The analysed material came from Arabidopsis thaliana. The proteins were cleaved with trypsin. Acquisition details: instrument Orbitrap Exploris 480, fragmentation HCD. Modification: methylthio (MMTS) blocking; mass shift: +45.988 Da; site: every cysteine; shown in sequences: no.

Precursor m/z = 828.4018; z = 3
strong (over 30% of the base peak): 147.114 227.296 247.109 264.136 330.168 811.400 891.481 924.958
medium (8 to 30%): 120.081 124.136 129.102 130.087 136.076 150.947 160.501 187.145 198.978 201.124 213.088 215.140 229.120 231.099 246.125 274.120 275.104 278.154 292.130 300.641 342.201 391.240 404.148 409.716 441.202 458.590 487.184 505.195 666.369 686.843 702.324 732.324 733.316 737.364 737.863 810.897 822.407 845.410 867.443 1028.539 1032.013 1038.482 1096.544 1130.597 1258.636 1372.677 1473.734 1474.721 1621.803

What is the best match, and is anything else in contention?
QYETLDLFTNETHPQFQLMK (prob. 99%)

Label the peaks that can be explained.
891.481 (y7), 264.136 (a2), 811.400 (y13++ M+1), 147.114 (y1), 924.958 (y15++), 330.168 (int(TLD)), 505.195 (b4-NH3), 1038.482 (b17-NH3++), 810.897 (y13++), 120.081 (Imm-F), 732.324 (b6-H2O), 737.863 (y12++ M+1), 275.104 (b2-NH3), 1028.539 (y8), 867.443 (y14++), 136.076 (Imm-Y), 129.102 (y1-H2O), 737.364 (y12++), 404.148 (b3-NH3), 130.087 (y1-NH3), 822.407 (prec-H2O+++), 1473.734 (y12), 686.843 (y11++), 1372.677 (y11), 213.088 (int(ET-H2O)), 391.240 (y3), 1258.636 (y10), 278.154 (y2), 845.410 (b7-H2O), 274.120 (b2-H2O), 201.124 (int(LD-CO)), 187.145 (int(TL-CO)), 292.130 (b2), 733.316 (b6-NH3), 1032.013 (y17++), 215.140 (int(TL)), 666.369 (y5), 231.099 (int(ET)), 1096.544 (y18++), 229.120 (int(LD))

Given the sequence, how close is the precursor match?
The error is -0.1 ppm, given a calculated m/z of 828.4019.